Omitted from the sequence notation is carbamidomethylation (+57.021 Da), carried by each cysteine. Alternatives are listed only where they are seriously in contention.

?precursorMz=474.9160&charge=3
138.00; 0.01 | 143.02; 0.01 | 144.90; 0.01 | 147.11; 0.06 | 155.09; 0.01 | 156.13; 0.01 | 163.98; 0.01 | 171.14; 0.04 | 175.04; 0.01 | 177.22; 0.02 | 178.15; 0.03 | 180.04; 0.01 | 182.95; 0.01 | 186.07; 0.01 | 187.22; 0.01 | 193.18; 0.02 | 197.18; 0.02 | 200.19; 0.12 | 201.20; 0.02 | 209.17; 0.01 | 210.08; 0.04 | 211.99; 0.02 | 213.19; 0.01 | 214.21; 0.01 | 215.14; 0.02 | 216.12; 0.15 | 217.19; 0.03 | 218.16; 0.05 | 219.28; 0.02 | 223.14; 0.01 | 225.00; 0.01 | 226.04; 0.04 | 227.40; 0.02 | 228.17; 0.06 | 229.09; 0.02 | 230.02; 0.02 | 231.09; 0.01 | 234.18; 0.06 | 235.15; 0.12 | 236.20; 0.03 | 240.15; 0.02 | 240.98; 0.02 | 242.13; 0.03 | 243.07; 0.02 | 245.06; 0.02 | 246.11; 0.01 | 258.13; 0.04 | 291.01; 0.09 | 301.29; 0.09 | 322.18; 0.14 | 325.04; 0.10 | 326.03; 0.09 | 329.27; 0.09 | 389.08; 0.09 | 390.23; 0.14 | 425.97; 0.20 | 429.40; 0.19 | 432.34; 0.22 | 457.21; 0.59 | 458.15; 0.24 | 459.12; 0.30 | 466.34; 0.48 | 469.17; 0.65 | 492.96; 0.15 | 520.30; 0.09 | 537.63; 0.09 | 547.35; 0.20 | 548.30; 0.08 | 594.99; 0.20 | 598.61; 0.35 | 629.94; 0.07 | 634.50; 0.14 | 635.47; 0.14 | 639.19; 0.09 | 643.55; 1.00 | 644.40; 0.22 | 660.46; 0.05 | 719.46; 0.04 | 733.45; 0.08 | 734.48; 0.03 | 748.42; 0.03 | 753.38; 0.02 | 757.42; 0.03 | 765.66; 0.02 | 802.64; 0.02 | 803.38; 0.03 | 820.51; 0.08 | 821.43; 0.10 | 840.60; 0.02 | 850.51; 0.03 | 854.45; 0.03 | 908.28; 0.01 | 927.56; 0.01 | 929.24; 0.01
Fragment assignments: y1 +K at 147.11; y2 +A at 218.16; y4 +TL at 432.34; y5 +D at 547.35; y10++ at 537.63; y12++ +PD at 643.55; y12+++ at 429.40; b2 +HP at 235.15; b5 +DVA at 520.30; b7 +NN at 748.42; b12++ at 639.19; y2-H2O at 200.19; y6-H2O++ at 329.27; a3 at 322.18; b6 or y12-H2O++ at 634.50; p-H2O+++ at 469.17; y5 isotope at 548.30
Plausible peptides: {"HPDVANNKDTLAK": "99%"}
Modifications: none | Formula: C60H99N19O21 | Precursor mass error: -0.1 ppm | Intensity explained: 39% | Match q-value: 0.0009 | Taxon: Saccharomyces cerevisiae | Observed mass: 1421.726 Da | Order taken from the database: V4-A5, T10-L11

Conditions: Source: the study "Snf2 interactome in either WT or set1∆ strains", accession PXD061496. Species of origin: Saccharomyces cerevisiae. Sample details: material: Snf2-GFP affinity purification; extract: GFP nanobody pull-down, in-gel trypsin digest. The peptides result from digestion with trypsin. MS/MS acquired on Orbitrap Fusion. Fragments were measured at unit resolution, so match them within 0.5 m/z.